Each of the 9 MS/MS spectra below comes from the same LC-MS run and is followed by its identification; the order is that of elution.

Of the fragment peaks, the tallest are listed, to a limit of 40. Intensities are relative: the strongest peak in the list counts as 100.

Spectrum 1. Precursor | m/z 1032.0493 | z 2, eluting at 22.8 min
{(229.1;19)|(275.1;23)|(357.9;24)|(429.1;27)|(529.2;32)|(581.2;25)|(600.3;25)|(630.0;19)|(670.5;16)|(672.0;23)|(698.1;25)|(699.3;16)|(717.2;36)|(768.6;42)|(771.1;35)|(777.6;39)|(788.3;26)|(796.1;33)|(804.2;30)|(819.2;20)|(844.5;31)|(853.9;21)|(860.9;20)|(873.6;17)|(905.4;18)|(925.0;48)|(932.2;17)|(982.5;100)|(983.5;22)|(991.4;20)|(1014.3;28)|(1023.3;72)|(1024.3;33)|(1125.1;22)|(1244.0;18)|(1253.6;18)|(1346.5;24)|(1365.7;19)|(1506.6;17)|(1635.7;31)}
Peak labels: y2 = 275.1, y6 = 717.2, y7 = 788.3, y12 = 1365.7, y14^2 = 768.6, y18^2 = 982.5, b2 = 229.1, b3 = 357.9, b4 = 429.1, b7 = 698.1, b13 = 1346.5, y16-18^2 = 844.5, b6-18 = 581.2, prec-18^2 = 1023.3
Peptide: VEEAVAVLQAHQAKENAQK
Conf.: very high, 99%
Precursor error: +1.6 ppm
Backbone bonds with an ion: 9 of 18
Measured neutral mass: 2062.084 Da

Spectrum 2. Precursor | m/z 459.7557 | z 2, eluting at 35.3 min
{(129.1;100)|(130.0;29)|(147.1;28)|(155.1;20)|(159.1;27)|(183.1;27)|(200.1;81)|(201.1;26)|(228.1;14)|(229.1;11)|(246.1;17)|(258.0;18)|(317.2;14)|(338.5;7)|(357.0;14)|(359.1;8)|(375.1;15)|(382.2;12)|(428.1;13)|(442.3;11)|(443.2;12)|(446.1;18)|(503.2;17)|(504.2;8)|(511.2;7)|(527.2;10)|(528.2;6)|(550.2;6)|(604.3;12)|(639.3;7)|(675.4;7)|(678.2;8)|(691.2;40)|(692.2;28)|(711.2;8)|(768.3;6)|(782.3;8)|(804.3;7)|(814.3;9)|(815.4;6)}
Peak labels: y1 = 147.1, y2 = 246.1, y3 = 317.2, y4 = 503.2, y5 = 604.3, y6 = 691.2, y7 = 804.3, y1-18 = 129.1, a2 = 200.1, b2 or y2-18 = 228.1, Imm-W = 159.1
Peptide: NLSTWAVK
Conf.: very high, 99%
Precursor error: -0.2 ppm
Backbone bonds with an ion: 7 of 7
Measured neutral mass: 917.497 Da

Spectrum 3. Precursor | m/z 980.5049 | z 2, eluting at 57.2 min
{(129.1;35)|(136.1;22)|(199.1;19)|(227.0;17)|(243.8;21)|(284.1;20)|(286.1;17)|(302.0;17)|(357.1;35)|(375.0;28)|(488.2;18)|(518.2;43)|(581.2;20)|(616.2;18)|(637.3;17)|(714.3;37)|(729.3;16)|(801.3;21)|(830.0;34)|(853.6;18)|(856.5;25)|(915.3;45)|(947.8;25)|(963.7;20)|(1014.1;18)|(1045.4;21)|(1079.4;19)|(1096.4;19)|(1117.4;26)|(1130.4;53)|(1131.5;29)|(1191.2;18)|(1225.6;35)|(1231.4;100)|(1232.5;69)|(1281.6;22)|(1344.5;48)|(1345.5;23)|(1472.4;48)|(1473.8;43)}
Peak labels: y4 = 518.2, y6 = 714.3, y7 = 801.3, y8 = 915.3, y10 = 1130.4, y11 = 1231.4, y12 = 1344.5, y13 = 1472.4, b4 = 375.0, b5 = 488.2, b6 = 616.2, b7 = 729.3, b10 = 1045.4, b4-18 = 357.1, y10 13C = 1131.5, y11 13C = 1232.5, y12 13C = 1345.5
Peptide: SSSLIQLTSQNSPVSQQR
Conf.: very high, 99%
Precursor error: -3.5 ppm
Backbone bonds with an ion: 9 of 17
Measured neutral mass: 1958.995 Da

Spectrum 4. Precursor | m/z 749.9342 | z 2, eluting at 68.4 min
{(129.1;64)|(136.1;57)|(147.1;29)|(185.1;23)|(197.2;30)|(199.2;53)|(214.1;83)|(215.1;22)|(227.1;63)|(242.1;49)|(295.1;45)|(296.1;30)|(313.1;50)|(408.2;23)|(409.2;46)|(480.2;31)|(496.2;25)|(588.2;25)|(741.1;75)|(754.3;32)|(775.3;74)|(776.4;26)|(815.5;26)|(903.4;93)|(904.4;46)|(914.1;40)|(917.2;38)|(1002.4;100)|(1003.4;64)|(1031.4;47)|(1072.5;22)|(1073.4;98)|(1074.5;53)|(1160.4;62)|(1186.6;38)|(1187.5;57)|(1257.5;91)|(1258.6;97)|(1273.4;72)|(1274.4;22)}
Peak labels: y7 = 775.3, y8 = 903.4, y9 = 1002.4, y10 = 1073.4, y11 = 1186.6, y12 = 1257.5, b2 = 242.1, b3 = 313.1, b3-18 = 295.1, b4-18 = 408.2, b4-17 = 409.2, b5-17 = 480.2, a2 = 214.1, prec-18^2 = 741.1, y7 13C = 776.4, y8 13C = 904.4, y9 13C = 1003.4, y10 13C = 1074.5
Peptide: QIALAVQSTELAVR
Conf.: high, 90%
Precursor error: +1.6 ppm
Backbone bonds with an ion: 6 of 13
Measured neutral mass: 1497.854 Da

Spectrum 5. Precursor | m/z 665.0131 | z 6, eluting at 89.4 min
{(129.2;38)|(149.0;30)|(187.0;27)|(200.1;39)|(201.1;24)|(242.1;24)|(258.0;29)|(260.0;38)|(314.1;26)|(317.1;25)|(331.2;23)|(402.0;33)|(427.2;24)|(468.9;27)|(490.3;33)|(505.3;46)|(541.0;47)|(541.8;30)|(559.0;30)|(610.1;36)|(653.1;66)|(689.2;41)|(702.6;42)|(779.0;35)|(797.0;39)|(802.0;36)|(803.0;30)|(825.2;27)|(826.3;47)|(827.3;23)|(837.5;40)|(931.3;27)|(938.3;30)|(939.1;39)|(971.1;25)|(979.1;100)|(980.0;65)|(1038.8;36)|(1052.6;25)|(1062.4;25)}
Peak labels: y7 = 826.3, y15^2 = 837.5, y18^2 = 979.1, y18^3 = 653.1, y19^2 = 1052.6, b2 = 260.0, b3 = 331.2, b6 = 689.2, y1-18 = 129.2, y2-18 = 258.0, b2-18 = 242.1, b3-17 = 314.1, b5-17 = 559.0, y7 13C = 827.3
Peptide: MQAMNILAGELEKLSHDFPGEAAQIAHQKPRPTVEK
Conf.: high, 90%
Precursor error: -0.0 ppm
Backbone bonds with an ion: 7 of 35
Measured neutral mass: 3984.035 Da

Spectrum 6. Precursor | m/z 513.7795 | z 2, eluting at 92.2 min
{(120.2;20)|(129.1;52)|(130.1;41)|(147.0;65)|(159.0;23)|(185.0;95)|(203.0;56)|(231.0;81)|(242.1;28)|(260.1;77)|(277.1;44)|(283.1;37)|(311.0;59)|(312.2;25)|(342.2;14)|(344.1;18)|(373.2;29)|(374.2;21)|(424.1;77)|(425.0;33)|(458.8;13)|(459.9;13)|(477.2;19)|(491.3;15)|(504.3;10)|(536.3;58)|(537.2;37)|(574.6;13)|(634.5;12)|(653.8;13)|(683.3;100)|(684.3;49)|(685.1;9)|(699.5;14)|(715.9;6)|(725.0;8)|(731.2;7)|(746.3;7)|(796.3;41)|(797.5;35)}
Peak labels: y1 = 147.0, y2 = 260.1, y3 = 373.2, y4 = 536.3, y5 = 683.3, y5^2 = 342.2, y6 = 796.3, b2 = 231.0, b3 = 344.1, y1-18 = 129.1, y2-18 = 242.1, a2 = 203.0, Imm-F = 120.2, y5 13C = 684.3
Peptide: DDLFYIIK
Conf.: very high, 99%
Precursor error: +1.1 ppm
Backbone bonds with an ion: 6 of 7
Measured neutral mass: 1025.544 Da

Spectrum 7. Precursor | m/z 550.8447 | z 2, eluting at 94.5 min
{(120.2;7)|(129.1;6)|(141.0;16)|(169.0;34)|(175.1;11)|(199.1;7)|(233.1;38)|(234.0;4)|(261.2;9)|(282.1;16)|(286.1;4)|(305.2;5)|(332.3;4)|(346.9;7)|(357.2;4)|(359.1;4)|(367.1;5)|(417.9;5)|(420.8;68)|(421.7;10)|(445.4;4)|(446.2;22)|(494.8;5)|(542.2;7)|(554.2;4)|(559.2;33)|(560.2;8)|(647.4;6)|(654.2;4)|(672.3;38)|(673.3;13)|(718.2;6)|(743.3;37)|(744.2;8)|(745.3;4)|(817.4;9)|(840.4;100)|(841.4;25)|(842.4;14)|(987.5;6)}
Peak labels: y1 = 175.1, y3 = 359.1, y4 = 446.2, y5 = 559.2, y6 = 672.3, y7 = 743.3, y8 = 840.4, y8^2 = 420.8, y9 = 987.5, b2 = 261.2, a2 = 233.1, y5 13C = 560.2, y6 13C = 673.3, y7 13C = 744.2, y8 13C = 841.4
Peptide: IFPALLSLAR
Conf.: very high, 99%
Precursor error: -0.5 ppm
Backbone bonds with an ion: 8 of 9
Measured neutral mass: 1099.675 Da

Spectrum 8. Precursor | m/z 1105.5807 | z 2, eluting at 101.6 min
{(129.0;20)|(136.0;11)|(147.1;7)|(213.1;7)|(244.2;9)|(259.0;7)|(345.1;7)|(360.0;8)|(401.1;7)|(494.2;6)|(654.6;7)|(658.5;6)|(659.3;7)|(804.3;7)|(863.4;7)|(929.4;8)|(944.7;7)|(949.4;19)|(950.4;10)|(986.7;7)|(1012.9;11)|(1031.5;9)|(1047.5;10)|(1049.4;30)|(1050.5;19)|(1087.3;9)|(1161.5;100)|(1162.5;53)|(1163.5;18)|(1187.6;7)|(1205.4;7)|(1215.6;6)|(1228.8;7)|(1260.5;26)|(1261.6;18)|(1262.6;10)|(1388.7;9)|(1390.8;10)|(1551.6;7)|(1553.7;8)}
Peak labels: y3 = 345.1, y9 = 949.4, y11 = 1161.5, y12 = 1260.5, y13 = 1388.7, y14 = 1551.6, y18^2 = 1012.9, b4 = 401.1, b6 = 659.3, b9 = 1049.4, b7-18 = 804.3, b9-18 = 1031.5, Imm-Y = 136.0, b9 13C = 1050.5, y11 13C = 1162.5
Peptide: SVLTEEYKVPDGMVGFIIGR
Conf.: high, 90%
Precursor error: +0.7 ppm
Backbone bonds with an ion: 8 of 19
Measured neutral mass: 2209.147 Da

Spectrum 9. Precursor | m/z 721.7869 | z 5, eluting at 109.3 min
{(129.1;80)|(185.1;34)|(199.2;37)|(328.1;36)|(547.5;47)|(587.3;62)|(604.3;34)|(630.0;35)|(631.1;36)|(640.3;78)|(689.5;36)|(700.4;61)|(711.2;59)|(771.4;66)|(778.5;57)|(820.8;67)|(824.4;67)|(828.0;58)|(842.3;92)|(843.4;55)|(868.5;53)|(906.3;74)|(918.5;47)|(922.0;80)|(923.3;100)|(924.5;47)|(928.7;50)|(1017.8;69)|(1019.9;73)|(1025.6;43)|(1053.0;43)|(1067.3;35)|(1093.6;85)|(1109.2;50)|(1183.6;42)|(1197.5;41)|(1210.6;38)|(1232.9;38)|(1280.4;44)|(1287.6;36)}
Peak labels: y5 = 640.3, y6 = 711.2, y7 = 824.4, y10 = 1093.6, y10^2 = 547.5, y19^2 = 1025.6, b6 = 587.3, b7 = 700.4, b8 = 771.4, b9 = 842.3, b17^2 = 778.5, b18^2 = 828.0, b9 13C = 843.4
Peptide: KSGVQSIAAPSGSAADKVVIDACNELGIVLAHTNLR
Conf.: high, 90%
Precursor error: -1.7 ppm
Backbone bonds with an ion: 10 of 35
Measured neutral mass: 3603.898 Da

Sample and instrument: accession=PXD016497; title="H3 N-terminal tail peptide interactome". The sample material stems from Xenopus laevis. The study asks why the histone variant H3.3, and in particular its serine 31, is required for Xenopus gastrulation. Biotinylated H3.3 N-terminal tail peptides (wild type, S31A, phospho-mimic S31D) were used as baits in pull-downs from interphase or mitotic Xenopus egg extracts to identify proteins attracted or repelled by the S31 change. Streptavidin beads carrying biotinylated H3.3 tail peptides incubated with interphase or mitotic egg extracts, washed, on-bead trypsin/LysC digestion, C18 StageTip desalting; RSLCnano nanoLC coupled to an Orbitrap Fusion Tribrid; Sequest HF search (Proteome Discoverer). Experimental condition: material: egg extract; extract: biotinylated H3.3 N-terminal tail peptide pull-down, streptavidin beads. The sample was digested using trypsin. For these spectra the fragmentation method was HCD. Fragments were measured at unit resolution, so match them within 0.5 m/z.